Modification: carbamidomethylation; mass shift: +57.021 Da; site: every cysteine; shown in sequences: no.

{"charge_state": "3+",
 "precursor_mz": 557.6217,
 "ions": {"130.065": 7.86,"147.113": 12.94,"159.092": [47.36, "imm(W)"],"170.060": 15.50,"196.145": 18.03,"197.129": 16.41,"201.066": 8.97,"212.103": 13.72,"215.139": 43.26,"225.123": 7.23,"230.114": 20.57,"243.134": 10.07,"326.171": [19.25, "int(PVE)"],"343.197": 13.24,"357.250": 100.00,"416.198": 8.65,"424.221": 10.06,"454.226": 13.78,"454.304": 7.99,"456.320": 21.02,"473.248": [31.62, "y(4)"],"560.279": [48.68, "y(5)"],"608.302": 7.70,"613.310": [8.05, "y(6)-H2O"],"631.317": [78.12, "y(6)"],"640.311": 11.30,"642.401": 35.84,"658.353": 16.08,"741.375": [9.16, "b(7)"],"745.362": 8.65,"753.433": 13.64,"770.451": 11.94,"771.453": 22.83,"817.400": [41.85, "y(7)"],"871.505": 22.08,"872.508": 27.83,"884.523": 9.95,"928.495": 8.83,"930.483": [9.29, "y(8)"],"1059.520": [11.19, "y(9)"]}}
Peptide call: VTTNPVELWASPNSR
Reliability: fairly confident
Monoisotopic mass: 1669.8424 Da; Backbone bonds with an ion: 6 of 14; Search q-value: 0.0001; Species: Trichoplusia ni; Stretches of unproven order: V1-V6, P12-R15

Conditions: The study's record names Spodoptera frugiperda and Trichoplusia ni. Recorded for this sample: strain: High Five; material: cells; extract: tryptic peptides, high pH reversed-phase prefractionated; method: MaxQuant Andromeda peak list, HCD FTMS. Digest: trypsin. These are deconvoluted peaks, so an ion of higher charge, the precursor included, can appear at its 1+ m/z.